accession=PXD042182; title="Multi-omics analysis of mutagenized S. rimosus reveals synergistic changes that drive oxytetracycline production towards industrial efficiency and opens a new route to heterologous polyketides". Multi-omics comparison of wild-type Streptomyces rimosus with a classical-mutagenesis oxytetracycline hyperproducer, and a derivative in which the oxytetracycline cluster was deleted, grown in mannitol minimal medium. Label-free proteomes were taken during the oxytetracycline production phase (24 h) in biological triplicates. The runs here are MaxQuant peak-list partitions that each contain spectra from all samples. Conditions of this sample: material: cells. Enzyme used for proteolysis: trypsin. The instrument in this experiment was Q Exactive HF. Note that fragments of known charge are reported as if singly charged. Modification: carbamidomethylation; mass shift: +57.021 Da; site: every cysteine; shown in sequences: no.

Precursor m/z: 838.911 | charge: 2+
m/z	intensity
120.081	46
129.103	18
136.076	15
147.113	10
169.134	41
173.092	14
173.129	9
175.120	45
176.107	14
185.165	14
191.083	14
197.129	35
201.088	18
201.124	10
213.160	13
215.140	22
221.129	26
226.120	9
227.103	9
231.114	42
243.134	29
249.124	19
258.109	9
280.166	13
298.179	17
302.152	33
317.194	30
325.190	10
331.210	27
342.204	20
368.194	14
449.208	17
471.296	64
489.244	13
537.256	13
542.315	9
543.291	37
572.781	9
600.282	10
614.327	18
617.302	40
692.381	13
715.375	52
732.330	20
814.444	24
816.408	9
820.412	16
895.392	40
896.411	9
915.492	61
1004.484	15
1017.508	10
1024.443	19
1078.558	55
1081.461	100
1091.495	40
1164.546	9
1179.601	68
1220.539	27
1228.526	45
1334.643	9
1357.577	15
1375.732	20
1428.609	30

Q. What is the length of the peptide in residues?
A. 16 amino acid residues.

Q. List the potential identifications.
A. DGEPVTYTVTAPDGVR 99%

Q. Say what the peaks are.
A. imm Y 136.076 | y1 175.120 | int PVT-H2O 280.166 | int PVT 298.179 | y3 331.210 | y5 543.291 | y6 614.327 | y7 715.375 | y8 814.444 | y9 915.492 | y10 1078.558 | y11 1179.601 | y13 1375.732

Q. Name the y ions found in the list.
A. y1, y3, y5, y6, y7, y8, y9, y10, y11 and y13.

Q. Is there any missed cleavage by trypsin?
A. No, none.

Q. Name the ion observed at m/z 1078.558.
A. The identity of the m/z 1078.558 peak is y10: the last 10 residues (YTVTAPDGVR), charge 1+.

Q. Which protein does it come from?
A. Helix-turn-helix protein (SRIMR7_42640, A0ABY3ZEY2), residues 534 to 549.